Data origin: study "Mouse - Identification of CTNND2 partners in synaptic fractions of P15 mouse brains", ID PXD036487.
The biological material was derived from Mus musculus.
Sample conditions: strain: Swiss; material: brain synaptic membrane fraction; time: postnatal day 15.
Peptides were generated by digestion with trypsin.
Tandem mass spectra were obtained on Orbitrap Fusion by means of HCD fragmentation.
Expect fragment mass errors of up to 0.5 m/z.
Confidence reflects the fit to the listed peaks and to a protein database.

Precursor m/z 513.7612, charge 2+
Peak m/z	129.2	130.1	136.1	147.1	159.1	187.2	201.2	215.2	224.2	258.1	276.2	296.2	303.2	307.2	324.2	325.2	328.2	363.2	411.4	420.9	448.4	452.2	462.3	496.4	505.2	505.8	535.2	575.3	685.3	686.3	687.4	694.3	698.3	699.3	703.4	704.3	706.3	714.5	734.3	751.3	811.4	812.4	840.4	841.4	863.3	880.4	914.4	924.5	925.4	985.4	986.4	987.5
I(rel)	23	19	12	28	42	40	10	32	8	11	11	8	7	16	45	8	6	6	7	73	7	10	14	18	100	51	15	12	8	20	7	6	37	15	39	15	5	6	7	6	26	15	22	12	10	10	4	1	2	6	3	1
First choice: WHQLWEK
Probability correct: 0.99
Mods: none; Monoisotopic mass: 1025.5083 Da; Error: -0.4 ppm; Matched intensity: 55%; Backbone bonds with an ion: 6 of 6; Precursor neutral mass: 1025.508 Da; Order not shown by the fragments: none
Ions assigned: y1 (147.1), y2 (276.2), y3 (462.3), y4 (575.3), y5 (703.4), y6 (840.4), y6²⁺ (420.9), b2 (324.2), b3 (452.2), b5 (751.3), b6 (880.4), y1-H2O (129.2), y2-H2O (258.1), y5-H2O (685.3), y5-NH3 (686.3), b2-NH3 (307.2), b5-NH3 (734.3), b6-NH3 (863.3), a2 (296.2), prec-H2O²⁺ (505.2), y5-NH3 13C (687.4), y5 13C (704.3), y6 13C (841.4)